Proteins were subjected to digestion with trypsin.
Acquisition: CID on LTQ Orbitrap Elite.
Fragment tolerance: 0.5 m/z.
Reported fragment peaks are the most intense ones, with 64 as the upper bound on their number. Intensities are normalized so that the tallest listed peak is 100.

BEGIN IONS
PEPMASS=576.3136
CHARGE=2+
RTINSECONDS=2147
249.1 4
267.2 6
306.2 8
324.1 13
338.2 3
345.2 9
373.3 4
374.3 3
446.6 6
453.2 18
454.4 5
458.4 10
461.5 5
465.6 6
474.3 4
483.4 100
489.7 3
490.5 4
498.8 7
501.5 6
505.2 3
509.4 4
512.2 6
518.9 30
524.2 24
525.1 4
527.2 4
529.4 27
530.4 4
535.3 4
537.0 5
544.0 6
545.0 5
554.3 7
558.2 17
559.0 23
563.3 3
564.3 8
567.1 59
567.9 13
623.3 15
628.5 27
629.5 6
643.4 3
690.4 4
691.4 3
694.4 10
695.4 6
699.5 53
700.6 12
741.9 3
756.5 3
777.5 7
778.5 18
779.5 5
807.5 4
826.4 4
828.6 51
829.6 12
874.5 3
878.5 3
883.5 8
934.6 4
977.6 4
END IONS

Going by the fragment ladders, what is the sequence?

The 2+ precursor ion, m/z 576.3136, has neutral mass 1150.613 Da.

Reading from the C-terminal end, the y series starts at water plus a proton (19.018):
y 345.2: +326.2 = a mass that would fit Y + Y
y 458.4: +113.2 = L/I
y 529.4: +71.0 = A
y 628.5: +99.1 = V
y 699.5: +71.0 = A
y 828.6: +129.1 = E
What remains between the final y ion and the whole peptide (MH+)? 323.0 = maybe H + W; order not shown

From the N-terminus, the b series, with one proton (1.007) as its origin:
b 324.1: +323.1 = maybe H + W; order not shown
b 453.2: +129.1 = E
b 524.2: +71.0 = A
b 623.3: +99.1 = V
b 694.4: +71.1 = A
b 807.5: +113.1 = L/I
b 878.5: +71.0 = A
b 977.6: +99.1 = V
From the final b ion to the whole peptide (MH+ minus water): 156.0 = R

The steps fix {323.1}EAVALAVR, where a mass stands for residues that they leave open. Mass does not tell L from I, so L stands for either.

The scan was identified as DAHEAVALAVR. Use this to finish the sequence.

323.1 = DAH (calculated 323.123)
Calculated mass 1150.609 Da; observed 1150.613 Da.

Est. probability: 99%
Peak identities: b(3)-H2O = 306.2, b(3) = 324.1, y(3) = 345.2, b(4) = 453.2, y(4) = 458.4, y(9)++ = 483.4, y(10)++ = 518.9, b(5) = 524.2, b(5) iso1 = 525.1, y(5) = 529.4, y(5) iso1 = 530.4, precursor-H2O++ = 567.1, b(6) = 623.3, y(6) = 628.5, y(6) iso1 = 629.5, b(7) = 694.4, b(7) iso1 = 695.4, y(7) = 699.5, y(7) iso1 = 700.6, b(8) = 807.5, y(8) = 828.6, y(8) iso1 = 829.6, b(9) = 878.5, b(10) = 977.6